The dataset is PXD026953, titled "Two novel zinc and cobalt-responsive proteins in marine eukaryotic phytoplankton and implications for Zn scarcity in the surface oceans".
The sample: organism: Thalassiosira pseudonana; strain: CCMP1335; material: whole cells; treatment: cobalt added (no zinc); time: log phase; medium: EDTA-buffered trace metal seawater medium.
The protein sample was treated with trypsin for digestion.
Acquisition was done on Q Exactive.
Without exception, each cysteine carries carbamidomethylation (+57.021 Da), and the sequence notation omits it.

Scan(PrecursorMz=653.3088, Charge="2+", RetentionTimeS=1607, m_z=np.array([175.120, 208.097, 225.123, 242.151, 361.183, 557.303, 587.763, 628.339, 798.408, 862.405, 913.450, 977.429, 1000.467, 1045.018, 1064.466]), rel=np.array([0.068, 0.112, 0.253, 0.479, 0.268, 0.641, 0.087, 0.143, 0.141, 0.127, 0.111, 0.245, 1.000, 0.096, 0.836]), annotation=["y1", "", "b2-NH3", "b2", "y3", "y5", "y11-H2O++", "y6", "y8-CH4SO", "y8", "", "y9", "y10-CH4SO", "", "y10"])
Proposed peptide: LQSDSM(ox)APVGER, probability 0.99
Molecular formula: C52H88N16O21S
Intensity explained: 93%
Bond coverage: 7 of 11
Source protein: Oxoglutarate/malate translocator (THAPSDRAFT_26366, B8C9Q9)
Protein positions: 137-148
Measured neutral mass: 1304.603 Da